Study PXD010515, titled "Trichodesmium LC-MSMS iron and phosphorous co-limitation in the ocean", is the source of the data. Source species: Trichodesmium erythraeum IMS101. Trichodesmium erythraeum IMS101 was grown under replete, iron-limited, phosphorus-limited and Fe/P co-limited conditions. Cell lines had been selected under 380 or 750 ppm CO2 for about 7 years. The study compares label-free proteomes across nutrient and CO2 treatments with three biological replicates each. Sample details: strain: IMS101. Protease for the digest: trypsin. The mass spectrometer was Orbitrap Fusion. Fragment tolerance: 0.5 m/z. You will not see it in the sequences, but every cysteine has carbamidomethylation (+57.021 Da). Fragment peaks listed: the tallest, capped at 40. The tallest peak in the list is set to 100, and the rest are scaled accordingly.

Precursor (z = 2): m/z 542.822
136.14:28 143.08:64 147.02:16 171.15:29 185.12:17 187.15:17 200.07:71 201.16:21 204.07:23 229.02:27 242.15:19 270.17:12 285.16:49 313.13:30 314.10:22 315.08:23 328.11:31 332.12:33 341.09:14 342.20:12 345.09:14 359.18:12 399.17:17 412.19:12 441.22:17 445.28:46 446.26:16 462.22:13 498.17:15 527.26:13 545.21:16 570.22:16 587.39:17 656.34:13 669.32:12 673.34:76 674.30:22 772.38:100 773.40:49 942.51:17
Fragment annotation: y1 +K = 147.02, y2 +G = 204.07, y3 +Q = 332.12, y4 +L = 445.28, y6 +EV = 673.34, y7 +V = 772.38, y9 +GL = 942.51, b2 +AA = 143.08, b3 +G = 200.07, b4 +L = 313.13, b5 +V = 412.19, y2-NH3 = 187.15, y3-NH3 = 315.08, y5-NH3 = 527.26, y6-NH3 = 656.34, a4 = 285.16, y4 isotope = 446.26, y6 isotope = 674.30, y7 isotope = 773.40
Call: AAGLVEVLQGK
Probability correct: 99%
Modifications: none; Elemental formula: C48H85N13O15; Theoretical neutral mass: 1083.6288 Da; Explained intensity: 65%; Backbone bonds with an ion: 8 of 10; Protein: Beta-Ig-H3/fasciclin (Tery_3373, Q10Z49); Protein positions: 80-90; Organism: Trichodesmium erythraeum